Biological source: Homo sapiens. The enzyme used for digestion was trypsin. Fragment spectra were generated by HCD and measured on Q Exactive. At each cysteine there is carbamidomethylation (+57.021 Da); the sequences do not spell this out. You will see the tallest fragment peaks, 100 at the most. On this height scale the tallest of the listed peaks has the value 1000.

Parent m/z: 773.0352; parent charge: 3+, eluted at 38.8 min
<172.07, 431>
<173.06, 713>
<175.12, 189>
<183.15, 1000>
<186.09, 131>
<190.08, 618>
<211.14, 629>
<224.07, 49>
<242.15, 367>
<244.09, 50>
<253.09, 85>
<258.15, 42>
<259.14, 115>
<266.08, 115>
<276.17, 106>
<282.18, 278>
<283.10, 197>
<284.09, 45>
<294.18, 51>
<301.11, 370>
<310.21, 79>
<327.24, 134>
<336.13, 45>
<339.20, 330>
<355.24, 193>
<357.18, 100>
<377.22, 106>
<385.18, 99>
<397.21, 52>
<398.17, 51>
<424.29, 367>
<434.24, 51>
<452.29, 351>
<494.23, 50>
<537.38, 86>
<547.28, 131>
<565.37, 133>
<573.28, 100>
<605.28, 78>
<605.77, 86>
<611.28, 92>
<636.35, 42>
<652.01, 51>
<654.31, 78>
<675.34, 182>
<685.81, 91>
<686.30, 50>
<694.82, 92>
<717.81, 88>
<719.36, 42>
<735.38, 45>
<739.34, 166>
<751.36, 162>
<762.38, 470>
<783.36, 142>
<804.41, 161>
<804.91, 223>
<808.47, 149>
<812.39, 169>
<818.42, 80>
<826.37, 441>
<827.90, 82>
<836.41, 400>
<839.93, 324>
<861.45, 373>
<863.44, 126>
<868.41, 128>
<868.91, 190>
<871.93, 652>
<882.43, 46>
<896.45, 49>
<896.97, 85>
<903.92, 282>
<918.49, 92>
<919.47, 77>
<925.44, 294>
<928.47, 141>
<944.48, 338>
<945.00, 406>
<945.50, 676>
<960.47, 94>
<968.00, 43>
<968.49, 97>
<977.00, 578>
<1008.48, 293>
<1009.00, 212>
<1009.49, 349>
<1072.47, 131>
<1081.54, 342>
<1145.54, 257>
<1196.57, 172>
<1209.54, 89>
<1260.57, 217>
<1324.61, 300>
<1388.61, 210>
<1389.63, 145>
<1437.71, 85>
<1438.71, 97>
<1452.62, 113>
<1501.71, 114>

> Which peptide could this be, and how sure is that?
DGQPLAGLIQDHM(ox)VSGASM(ox)TTR, probability 99%

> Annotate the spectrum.
b2 173.06, y1 175.12, internal LAG 242.15, y2-NH3 259.14, y2 276.17, internal PLA 282.18, b3-H2O 283.10, b3-NH3 284.09, b3 301.11, internal QPL 339.20, internal LIQ 355.24, internal IQD 357.18, y3 377.22, b4 398.17, internal PLAGL 452.29, b5-NH3 494.23, y5-CH4SO 547.28, internal PLAGLI 565.37, y11-CH4SO 2+ 573.28, y11 2+ 605.28, y11 2+ 13C 605.77, y5 611.28, y13-H2O 2+ 717.81, b8-NH3 735.38, y7 739.34, y14-CH4SO 2+ 751.36, y8-CH4SO 762.38, y14 2+ 783.36, y8 826.37, y16-CH4SO 2+ 836.41, y9-CH4SO 861.45, y16 2+ 868.41, y16 2+ 13C 868.91, y17-CH4SO 2+ 871.93, y17 2+ 903.92, y9 925.44, y18-CH4SO 2+ 928.47, y18 2+ 960.47, y19-CH4SO 2+ 977.00, y10-CH4SO 1008.48, y19 2+ 1009.00, y10-CH4SO 13C 1009.49, y10 1072.47, y11-CH4SO 1145.54, y11 1209.54, y12-CH4SO 1260.57, y13 1452.62, y14-CH4SO 1501.71

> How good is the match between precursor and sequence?
That is an error of 0.0 ppm, since the calculated m/z is 773.0352.